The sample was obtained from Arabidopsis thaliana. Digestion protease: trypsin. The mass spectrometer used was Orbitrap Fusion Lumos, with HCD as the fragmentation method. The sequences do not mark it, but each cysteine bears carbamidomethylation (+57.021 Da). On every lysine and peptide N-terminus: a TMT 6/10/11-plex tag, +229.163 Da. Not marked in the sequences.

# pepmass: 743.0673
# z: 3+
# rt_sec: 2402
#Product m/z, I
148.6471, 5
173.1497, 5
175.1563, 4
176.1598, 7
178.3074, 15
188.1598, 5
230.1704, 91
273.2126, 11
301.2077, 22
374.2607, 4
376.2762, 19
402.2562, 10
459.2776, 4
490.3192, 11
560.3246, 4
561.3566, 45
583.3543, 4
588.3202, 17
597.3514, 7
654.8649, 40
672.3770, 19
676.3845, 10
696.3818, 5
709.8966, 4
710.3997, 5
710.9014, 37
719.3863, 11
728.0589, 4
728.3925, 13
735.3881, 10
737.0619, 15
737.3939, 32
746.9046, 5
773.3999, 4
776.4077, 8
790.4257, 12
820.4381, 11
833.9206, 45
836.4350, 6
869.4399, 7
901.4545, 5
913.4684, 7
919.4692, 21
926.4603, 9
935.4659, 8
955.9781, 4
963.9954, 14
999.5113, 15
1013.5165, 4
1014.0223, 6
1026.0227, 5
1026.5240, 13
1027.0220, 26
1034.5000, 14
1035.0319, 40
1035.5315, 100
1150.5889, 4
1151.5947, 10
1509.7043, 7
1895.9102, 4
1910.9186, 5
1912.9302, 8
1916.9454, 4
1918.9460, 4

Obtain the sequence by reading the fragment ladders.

A neutral mass of 2226.180 Da follows from the precursor at m/z 743.0673 with charge 3+.

From the C-terminus, the y series, with water plus one proton (19.018) as its origin:
y1 376.2762: +357.2584 = K(+229.16)
y2 490.3192: +114.0430 = N
y3 561.3566: +71.0374 = A
y4 676.3845: +115.0279 = D
y5 790.4257: +114.0412 = N
y6 919.4692: +129.0435 = E
y7 1034.5000: +115.0308 = D
Mass difference, last y ion to MH+: 1192.69 = a gap, left open

b ladder from the N-terminus, baseline proton = 1.007:
b1 301.2077: +300.2004 = A with the terminal +229.16
b2 402.2562: +101.0485 = T
b3 459.2776: +57.0214 = G
b4 588.3202: +129.0426 = E
b5 735.3881: +147.0679 = F
b6 836.4350: +101.0469 = T

The complement of y 1034.5000 lies 357.26 from b 836.4350: K(+229.16)

Peptide match ATGEFTKDENDANK; calc. mass 2226.174 Da.

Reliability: almost certain, 99%
What each peak is: cleaved tag (230.1704); a1 (273.2126); b1 (301.2077); a2 (374.2607); y1 (376.2762); b2 (402.2562); b3 (459.2776); y2 (490.3192); a4 (560.3246); y3 (561.3566); b4 (588.3202); b7++ (597.3514); b8++ (654.8649); y4 (676.3845); y8++ (696.3818); b9++ (719.3863); b5 (735.3881); precursor-H2O+++ (737.0619); precursor-NH3+++ (737.3939); y9++ (746.9046); y5-NH3 (773.3999); b10++ (776.4077); y5 (790.4257); y10++ (820.4381); b11++ (833.9206); b6 (836.4350); b12++ (869.4399); y6-H2O (901.4545); y12++ (913.4684); y6 (919.4692); b13++ (926.4603); y13++ (963.9954); y7 (1034.5000)